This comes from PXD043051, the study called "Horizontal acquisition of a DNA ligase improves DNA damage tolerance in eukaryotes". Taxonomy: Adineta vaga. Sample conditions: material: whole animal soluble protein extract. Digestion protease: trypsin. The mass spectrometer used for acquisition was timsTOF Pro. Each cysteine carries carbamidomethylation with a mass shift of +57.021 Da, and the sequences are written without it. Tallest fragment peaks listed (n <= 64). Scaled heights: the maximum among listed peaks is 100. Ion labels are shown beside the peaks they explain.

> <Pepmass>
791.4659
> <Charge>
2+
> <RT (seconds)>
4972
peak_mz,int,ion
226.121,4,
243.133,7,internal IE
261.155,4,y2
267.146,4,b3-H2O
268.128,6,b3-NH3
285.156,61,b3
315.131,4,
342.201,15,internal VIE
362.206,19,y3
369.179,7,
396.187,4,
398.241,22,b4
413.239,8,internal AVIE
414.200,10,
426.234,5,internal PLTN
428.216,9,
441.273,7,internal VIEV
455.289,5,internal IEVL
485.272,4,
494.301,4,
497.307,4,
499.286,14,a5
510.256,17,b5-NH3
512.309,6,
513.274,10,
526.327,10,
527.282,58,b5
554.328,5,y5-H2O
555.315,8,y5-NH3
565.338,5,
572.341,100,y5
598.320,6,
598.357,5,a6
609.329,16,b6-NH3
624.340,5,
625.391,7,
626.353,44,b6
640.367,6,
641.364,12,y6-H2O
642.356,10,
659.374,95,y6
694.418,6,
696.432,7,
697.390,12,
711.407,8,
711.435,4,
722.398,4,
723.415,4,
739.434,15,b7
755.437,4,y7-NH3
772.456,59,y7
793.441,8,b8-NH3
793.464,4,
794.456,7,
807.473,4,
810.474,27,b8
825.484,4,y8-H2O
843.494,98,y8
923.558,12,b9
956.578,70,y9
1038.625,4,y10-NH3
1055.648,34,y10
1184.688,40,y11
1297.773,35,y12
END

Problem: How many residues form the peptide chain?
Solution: 15 residues long.

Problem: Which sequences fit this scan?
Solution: NAVIEVLALSPLTNK
Confidence: secure, 99%

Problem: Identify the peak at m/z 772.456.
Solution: m/z 772.456, ion y7, the last 7 residues (LSPLTNK), charge 1+.

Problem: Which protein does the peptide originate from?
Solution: Sphingomyelin phosphodiesterase (EDS130_LOCUS4077, A0A815EJC5, Adineta ricciae), residues 130 to 144; the same sequence is also encoded elsewhere (other genes: 1).

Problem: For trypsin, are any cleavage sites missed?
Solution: No missed sites.